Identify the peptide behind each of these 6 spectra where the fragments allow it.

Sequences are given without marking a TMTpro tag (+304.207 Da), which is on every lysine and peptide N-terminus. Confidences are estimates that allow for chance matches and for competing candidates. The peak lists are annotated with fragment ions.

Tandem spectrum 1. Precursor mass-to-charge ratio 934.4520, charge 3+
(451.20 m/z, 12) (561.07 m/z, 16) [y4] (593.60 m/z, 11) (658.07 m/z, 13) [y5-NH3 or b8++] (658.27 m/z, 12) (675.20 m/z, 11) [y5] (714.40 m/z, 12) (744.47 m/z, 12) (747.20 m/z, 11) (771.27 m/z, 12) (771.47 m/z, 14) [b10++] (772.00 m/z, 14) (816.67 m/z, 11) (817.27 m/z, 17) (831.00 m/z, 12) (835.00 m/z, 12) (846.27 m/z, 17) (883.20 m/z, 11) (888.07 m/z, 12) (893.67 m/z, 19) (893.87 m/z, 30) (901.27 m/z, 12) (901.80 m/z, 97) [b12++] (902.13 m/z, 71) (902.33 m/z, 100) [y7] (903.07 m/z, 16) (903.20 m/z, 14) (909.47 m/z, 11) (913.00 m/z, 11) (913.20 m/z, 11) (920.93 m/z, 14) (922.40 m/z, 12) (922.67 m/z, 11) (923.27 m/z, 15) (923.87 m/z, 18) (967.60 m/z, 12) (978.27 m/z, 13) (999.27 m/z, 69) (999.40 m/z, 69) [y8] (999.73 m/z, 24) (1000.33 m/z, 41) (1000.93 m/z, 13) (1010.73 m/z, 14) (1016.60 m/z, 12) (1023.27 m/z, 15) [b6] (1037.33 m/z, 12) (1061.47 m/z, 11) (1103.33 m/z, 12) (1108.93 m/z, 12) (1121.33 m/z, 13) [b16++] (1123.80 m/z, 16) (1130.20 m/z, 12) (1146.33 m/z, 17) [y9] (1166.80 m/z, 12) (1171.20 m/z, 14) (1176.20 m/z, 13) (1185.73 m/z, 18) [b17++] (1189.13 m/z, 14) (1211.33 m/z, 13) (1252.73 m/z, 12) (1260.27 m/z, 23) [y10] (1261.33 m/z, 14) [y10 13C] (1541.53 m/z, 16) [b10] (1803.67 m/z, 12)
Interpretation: EQQN[+0.9840]AFYEILNM[+15.9949]PNLNEEQR
Reliability: 45%
Alternative assignments: EQ[+0.9840]QNAFYEILNM[+15.9949]PNLNEEQR (20%); EQQ[+0.9840]NAFYEILNM[+15.9949]PNLNEEQR (15%); EQQNAFYEILN[+0.9840]M[+15.9949]PNLNEEQR (5%)
Positional isomers that this scan does not fully resolve.
Source protein: Immunoglobulin G-binding protein A (spa, P38507) | Location: 161-180 | Measured neutral mass: 2800.334 Da

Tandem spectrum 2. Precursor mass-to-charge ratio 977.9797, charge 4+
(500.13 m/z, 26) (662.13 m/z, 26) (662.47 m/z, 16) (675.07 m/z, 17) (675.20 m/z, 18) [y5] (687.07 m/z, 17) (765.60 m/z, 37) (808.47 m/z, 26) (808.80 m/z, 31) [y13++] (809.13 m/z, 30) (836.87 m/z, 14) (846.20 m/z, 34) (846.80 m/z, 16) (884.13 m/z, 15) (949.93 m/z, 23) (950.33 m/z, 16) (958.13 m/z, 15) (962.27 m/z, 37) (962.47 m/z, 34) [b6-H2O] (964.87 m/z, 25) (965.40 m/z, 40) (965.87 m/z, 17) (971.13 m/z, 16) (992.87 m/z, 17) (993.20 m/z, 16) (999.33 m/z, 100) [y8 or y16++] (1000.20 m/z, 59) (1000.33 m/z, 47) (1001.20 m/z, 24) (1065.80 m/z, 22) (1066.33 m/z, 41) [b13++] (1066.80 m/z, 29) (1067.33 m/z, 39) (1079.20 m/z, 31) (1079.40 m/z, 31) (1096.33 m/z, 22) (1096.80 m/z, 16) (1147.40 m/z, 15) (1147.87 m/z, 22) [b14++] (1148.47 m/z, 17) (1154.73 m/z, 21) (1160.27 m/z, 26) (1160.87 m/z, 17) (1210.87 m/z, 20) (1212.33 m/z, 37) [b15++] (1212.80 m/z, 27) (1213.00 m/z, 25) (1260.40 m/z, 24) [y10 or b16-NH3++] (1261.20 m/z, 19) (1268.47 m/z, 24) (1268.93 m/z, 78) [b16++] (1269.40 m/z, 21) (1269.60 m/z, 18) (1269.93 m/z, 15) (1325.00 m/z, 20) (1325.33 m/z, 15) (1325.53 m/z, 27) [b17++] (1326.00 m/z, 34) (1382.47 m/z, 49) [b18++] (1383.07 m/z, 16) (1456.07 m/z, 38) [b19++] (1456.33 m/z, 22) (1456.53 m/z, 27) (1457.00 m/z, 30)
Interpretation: ADNNFNKEQQN[+0.9840]AFYEILNM[+15.9949]PNLNEEQR
Reliability: 15%
Alternative assignments: ADN[+0.9840]NFNKEQQNAFYEILNM[+15.9949]PNLNEEQR (15%); ADNNFN[+0.9840]KEQQNAFYEILNM[+15.9949]PNLNEEQR (15%); ADNN[+0.9840]FNKEQQNAFYEILNM[+15.9949]PNLNEEQR (10%)
Positional isomers that this scan does not fully resolve.
Measured neutral mass: 3907.890 Da

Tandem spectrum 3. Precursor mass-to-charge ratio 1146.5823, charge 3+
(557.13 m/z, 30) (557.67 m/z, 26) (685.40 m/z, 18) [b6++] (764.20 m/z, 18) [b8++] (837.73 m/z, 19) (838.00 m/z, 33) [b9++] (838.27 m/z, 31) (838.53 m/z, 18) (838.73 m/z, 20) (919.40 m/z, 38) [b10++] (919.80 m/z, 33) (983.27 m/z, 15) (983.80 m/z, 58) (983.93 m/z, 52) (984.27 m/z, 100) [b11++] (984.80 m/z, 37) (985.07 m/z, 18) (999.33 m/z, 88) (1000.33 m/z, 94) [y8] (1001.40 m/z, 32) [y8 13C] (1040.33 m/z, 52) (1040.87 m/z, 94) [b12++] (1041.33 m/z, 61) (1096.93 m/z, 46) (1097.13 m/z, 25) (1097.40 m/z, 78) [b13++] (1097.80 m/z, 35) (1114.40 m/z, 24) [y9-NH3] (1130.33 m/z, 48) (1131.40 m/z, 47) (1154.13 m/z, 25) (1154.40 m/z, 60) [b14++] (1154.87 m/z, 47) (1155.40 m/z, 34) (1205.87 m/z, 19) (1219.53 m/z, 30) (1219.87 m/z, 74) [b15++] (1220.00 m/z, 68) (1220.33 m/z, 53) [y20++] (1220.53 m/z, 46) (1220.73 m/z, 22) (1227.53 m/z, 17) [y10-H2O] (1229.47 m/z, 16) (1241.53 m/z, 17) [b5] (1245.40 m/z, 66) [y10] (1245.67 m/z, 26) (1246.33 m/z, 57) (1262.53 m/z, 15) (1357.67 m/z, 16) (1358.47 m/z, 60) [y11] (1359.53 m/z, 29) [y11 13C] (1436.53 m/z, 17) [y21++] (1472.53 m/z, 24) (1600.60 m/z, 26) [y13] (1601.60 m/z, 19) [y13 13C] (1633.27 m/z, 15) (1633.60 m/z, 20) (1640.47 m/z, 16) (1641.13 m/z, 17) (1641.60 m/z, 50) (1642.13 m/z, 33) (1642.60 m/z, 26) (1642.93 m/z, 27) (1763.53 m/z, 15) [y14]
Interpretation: FNKDQQSAFYEILNMPNLN[+0.9840]EEQR
Reliability: 40%
Alternative assignments: FNKDQQSAFYEILNMPN[+0.9840]LNEEQR (25%); FNKDQQSAFYEILNMPNLNEEQ[+0.9840]R (20%); FNKDQQSAFYEILN[+0.9840]MPNLNEEQR (5%)
Positional isomers that this scan does not fully resolve.
Source protein: Immunoglobulin G-binding protein A (spa, P38507) | Location: 100-122 | Measured neutral mass: 3436.725 Da

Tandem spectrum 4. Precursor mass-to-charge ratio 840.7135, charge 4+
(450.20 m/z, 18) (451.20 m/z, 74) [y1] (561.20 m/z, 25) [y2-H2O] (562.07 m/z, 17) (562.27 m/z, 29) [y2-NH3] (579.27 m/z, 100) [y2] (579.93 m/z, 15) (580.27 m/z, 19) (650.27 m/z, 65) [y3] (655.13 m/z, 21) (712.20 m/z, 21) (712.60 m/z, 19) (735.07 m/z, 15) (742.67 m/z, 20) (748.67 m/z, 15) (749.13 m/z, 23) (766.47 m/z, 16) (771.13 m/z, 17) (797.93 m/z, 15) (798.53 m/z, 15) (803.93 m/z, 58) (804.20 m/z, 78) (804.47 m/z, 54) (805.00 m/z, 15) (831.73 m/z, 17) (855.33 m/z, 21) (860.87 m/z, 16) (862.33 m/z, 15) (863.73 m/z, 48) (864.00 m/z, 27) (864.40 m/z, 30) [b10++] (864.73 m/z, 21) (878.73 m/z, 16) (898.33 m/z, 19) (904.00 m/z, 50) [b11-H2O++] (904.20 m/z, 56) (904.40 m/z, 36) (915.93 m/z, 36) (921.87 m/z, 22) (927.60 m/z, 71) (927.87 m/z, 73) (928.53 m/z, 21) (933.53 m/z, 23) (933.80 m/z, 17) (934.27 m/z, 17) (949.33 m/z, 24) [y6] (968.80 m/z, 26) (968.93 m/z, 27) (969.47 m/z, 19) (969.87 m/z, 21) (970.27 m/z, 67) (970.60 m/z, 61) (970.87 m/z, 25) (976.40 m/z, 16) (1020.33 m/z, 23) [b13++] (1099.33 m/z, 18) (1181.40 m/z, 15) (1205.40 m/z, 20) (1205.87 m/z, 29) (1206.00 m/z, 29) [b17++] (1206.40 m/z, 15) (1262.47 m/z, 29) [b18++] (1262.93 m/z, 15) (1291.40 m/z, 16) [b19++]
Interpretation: N[+0.9840]GFIQSLKDDPSQSANVLGEAQK
Reliability: 40%
Alternative assignments: NGFIQSLKDDPSQSAN[+0.9840]VLGEAQK (25%); NGFIQSLKDDPSQ[+0.9840]SANVLGEAQK (20%); NGFIQSLKDDPSQSANVLGEAQK isolated at M+1 (5%)
Source protein: Immunoglobulin G-binding protein A (spa, P38507) | Location: 62-84 | Measured neutral mass: 3358.825 Da

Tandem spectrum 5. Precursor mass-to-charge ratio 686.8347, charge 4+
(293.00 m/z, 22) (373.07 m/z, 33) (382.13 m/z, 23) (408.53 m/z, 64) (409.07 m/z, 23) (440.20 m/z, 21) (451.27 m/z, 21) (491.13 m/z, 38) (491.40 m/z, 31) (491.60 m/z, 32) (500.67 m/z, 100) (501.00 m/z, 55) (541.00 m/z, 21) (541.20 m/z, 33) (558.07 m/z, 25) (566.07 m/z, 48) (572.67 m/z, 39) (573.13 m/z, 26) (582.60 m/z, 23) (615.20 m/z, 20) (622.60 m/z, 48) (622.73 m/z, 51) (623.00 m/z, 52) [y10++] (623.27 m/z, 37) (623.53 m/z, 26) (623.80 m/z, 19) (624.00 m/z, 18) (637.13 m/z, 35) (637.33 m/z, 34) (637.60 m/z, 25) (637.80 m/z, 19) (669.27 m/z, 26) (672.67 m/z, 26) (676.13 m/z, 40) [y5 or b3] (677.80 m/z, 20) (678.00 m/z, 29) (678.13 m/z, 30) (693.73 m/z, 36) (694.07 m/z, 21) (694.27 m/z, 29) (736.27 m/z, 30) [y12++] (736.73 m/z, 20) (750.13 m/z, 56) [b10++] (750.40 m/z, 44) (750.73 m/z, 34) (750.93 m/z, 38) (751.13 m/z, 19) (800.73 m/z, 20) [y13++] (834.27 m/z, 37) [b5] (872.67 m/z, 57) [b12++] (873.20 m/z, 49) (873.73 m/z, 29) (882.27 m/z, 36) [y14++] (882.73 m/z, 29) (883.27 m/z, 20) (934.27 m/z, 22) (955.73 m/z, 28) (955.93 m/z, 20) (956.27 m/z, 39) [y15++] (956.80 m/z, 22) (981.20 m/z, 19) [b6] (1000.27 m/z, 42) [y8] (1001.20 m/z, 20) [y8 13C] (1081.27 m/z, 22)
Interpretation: DQQSAFYEILNMPNLN[+0.9840]EEQR
Reliability: 45%
Alternative assignments: DQQSAFYEILNMPNLNEEQ[+0.9840]R (35%); DQQSAFYEILNMPN[+0.9840]LNEEQR (5%)
Positional isomers that this scan does not fully resolve.
Source protein: Immunoglobulin G-binding protein A (spa, P38507) | Location: 103-122 | Measured neutral mass: 2743.310 Da

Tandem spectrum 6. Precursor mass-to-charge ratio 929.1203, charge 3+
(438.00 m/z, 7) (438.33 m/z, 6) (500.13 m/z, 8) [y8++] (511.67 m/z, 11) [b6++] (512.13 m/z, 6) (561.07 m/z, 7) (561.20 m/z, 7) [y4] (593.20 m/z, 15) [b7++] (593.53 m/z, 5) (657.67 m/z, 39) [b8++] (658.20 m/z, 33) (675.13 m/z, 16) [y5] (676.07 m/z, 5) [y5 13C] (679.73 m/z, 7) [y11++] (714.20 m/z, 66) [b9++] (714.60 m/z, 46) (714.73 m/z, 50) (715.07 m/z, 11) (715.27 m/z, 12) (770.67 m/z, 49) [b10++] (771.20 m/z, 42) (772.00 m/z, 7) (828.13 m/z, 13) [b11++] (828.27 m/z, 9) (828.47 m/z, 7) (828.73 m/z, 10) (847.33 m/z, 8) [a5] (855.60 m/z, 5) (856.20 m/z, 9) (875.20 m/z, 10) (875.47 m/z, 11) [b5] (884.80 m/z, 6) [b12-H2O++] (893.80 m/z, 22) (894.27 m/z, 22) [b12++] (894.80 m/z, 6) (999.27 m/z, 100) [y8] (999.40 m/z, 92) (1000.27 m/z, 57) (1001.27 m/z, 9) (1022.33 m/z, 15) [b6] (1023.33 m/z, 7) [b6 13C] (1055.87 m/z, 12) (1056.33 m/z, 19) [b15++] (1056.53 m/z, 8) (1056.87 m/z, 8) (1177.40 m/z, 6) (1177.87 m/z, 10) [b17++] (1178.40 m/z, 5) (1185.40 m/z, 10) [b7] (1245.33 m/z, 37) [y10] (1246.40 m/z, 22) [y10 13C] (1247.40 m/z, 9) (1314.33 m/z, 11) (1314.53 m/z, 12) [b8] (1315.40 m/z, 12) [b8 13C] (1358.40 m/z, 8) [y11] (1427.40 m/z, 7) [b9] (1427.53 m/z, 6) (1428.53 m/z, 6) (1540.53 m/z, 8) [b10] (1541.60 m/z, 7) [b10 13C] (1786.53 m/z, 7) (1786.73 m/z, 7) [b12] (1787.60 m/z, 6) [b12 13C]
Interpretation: EQQNAFYEILN[+0.9840]MPNLNEEQR
Reliability: 50%
Alternative assignments: EQQNAFYEILNMPN[+0.9840]LNEEQR (35%)
Positional isomers that this scan does not fully resolve.
Source protein: Immunoglobulin G-binding protein A (spa, P38507) | Location: 161-180 | Measured neutral mass: 2784.339 Da

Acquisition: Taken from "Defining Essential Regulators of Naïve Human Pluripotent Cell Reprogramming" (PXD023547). Sampled organism(s): Homo sapiens. Dual cross-linking (DSG, formaldehyde), feeder depletion, nuclear chromatin sonication, anti-PCGF3+5 immunoprecipitation, on-bead trypsin digestion, TMT 16-plex labelling (qPLEX-RIME), Orbitrap Fusion Lumos LC-MS/MS; processed in Proteome Discoverer. Conditions of this sample: material: pluripotent stem cell chromatin; extract: anti-PCGF3+5 chromatin immunoprecipitation (RIME). Proteins were proteolysed with trypsin. Fragment spectra were generated by CID and measured on Orbitrap Fusion Lumos. Expect fragment mass errors of up to 0.5 m/z.